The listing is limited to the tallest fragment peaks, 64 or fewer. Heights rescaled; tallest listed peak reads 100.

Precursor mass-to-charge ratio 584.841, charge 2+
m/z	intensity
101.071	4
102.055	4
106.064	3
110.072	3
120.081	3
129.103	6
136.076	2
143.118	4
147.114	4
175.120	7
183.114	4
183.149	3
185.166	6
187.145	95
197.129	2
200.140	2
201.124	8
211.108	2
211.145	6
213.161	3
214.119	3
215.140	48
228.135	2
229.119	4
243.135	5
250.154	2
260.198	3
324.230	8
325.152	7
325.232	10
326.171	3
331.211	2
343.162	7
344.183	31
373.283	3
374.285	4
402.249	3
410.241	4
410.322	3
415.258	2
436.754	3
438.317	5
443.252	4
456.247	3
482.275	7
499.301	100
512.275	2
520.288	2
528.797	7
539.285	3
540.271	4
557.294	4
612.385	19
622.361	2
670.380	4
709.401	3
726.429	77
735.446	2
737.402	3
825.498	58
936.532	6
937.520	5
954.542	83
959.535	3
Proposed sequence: TLEVNIPAGVR
Confidence in the match: 99%
Other candidates: nothing close
Mods: none
Monoisotopic mass: 1167.6612 Da
Bonds covered: 8 of 10
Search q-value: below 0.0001
Protein match: DnaJ protein, putative (DVU_1876, Q72AW4)
Protein's organism: Nitratidesulfovibrio vulgaris
Precursor neutral mass: 1167.667 Da
Identified fragments: 499.301 = y5, 187.145 = a2, 954.542 = y9, 726.429 = y7, 825.498 = y8, 215.140 = b2, 344.183 = b3, 612.385 = y6, 201.124 = internal EV-28, 482.275 = y5-17, 343.162 = internal EVN, 325.152 = internal EVN-18, 175.120 = y1, 936.532 = y9-18, 211.145 = internal IP, 937.520 = y9-17, 243.135 = internal LE, 557.294 = b5, 443.252 = b4, 670.380 = b6, 540.271 = b5-17, 229.119 = internal EV, 102.055 = Imm-E, 214.119 = internal VN, 539.285 = b5-18, 709.401 = y7-17, 326.171 = b3-18, 183.149 = internal IP-28, 402.249 = y4, 456.247 = internal LEVN, 197.129 = b2-18, 211.108 = internal EV-18, 415.258 = a4, 200.140 = internal NI-28, 250.154 = y5^2+, 228.135 = internal NI, 331.211 = y3

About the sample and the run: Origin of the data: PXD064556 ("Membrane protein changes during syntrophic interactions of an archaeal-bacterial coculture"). Organisms in this study: Nitratidesulfovibrio vulgaris str. Hildenborough and Methanococcus maripaludis S2. The sample: material: whole cells; medium: CCMA medium, anaerobic, 37 °C; time: stationary phase. Enzyme: trypsin. These are HCD spectra acquired on Orbitrap Exploris 480.